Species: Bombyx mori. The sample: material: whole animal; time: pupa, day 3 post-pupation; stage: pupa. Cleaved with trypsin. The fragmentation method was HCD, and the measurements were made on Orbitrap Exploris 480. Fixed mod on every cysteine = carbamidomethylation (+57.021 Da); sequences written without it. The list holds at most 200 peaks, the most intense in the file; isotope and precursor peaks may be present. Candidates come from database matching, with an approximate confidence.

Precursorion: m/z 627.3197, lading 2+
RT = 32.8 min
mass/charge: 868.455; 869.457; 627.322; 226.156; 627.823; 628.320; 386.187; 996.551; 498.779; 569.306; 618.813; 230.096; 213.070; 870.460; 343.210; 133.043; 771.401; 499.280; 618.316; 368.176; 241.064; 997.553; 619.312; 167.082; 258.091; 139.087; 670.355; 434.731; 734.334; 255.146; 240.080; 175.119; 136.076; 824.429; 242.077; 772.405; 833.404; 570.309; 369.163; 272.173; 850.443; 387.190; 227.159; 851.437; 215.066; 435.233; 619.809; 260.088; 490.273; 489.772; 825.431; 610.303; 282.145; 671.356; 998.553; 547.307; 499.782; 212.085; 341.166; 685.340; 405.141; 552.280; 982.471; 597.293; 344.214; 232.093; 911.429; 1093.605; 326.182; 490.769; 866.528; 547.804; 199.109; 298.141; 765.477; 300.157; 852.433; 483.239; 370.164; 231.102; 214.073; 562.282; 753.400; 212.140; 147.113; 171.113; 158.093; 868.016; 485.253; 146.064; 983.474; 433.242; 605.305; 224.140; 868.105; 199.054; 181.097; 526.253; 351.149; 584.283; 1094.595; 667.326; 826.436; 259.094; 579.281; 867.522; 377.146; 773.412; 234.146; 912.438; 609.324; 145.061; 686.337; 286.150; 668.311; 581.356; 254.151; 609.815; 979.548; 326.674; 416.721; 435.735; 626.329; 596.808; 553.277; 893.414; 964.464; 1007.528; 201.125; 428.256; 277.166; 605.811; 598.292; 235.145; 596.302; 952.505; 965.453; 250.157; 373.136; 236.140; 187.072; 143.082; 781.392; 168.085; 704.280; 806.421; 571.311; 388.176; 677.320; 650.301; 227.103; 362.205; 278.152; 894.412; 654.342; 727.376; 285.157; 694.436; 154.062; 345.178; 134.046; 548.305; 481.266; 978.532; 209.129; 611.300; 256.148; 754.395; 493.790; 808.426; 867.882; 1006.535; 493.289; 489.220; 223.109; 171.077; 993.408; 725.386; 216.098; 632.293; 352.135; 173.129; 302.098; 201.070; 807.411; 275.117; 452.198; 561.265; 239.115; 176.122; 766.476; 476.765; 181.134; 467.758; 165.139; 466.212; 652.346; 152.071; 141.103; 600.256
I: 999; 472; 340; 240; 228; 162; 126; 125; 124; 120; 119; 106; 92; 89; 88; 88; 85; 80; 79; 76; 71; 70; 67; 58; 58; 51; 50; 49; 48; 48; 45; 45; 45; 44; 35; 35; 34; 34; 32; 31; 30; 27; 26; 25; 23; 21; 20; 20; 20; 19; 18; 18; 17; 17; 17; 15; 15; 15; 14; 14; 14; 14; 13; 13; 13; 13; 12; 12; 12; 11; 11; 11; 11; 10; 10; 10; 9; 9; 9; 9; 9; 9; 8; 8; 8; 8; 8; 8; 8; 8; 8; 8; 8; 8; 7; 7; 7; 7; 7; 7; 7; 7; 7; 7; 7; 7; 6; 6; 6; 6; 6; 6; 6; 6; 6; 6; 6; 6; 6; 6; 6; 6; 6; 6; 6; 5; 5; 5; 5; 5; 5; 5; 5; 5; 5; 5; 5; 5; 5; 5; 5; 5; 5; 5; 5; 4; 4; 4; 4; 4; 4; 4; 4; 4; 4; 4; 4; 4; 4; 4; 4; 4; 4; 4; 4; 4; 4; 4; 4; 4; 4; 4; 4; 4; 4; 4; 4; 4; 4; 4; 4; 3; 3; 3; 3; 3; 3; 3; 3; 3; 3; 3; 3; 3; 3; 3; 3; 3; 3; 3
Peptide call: CPKPTTPEAPR
Match confidence: 99%
Chemical formula: C53H88N16O17S | Calculated monoisotopic mass: 1252.6234 Da | Mass error: +1.1 ppm | Intensity explained: 81% | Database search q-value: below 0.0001 | Precursor neutral mass: 1252.625 Da | Residues whose order the peaks leave open: P7-E8
Peaks accounted for: a_1 133.043; a_1 iso1 134.046; y_1-NH3 158.093; PT-CO internal 171.113; y_1 175.119; y_1 iso1 176.122; PT-H2O internal 181.097; PT internal 199.109; PK internal 226.156; PE internal 227.103; PK internal iso1 227.159; a_2 230.096; a_2 iso1 231.102; b_2-H2O 240.080; y_2-NH3 255.146; y_2-NH3 iso1 256.148; b_2 258.091; b_2 iso1 259.094; y_2 272.173; PTT-H2O internal 282.145; y_5++ 285.157; PEA internal 298.141; PTT internal 300.157; y_3-NH3 326.182; y_6-H2O++ 326.674; y_3 343.210; y_3 iso1 344.214; b_3-H2O 368.176; b_3-NH3 369.163; b_3-NH3 iso1 370.164; b_3 386.187; b_3 iso1 387.190; y_8++ 434.731; y_8++ iso1 435.233; y_8++ iso2 435.735; b_4-NH3 466.212; b_4 483.239; y_9-H2O++ 489.772; y_9-H2O++ iso1 490.273; y_9++ 498.779; y_9++ iso1 499.280; y_9++ iso2 499.782; PTTPE internal 526.253; y_10++ 547.307; y_10++ iso1 547.804; y_10++ iso2 548.305; y_5-NH3 552.280; y_5 569.306; y_5 iso1 570.309; y_5 iso2 571.311; b_5 584.283; PTTPEA internal 597.293; PTTPEA internal iso1 598.292; parent-H2O++ 618.316; parent-NH3++ 618.813; parent-NH3++ iso1 619.312; parent-NH3++ iso2 619.809; parent++ 627.322; parent++ iso1 627.823; parent++ iso2 628.320; y_6-H2O 652.346; b_6-H2O 667.326; b_6-NH3 668.311; y_6 670.355; y_6 iso1 671.356; b_6 685.340; y_7 771.401; y_7 iso1 772.405; y_7 iso2 773.412; y_8-H2O 850.443; y_8 868.455; y_8 iso1 869.457; y_8 iso2 870.460; b_8-H2O 893.414; b_8-H2O iso1 894.412; b_8 911.429; b_8 iso1 912.438; b_9-H2O 964.464; y_9-H2O 978.532; b_9 982.471; b_9 iso1 983.474; y_9 996.551; y_9 iso1 997.553; y_9 iso2 998.553; y_10 1093.605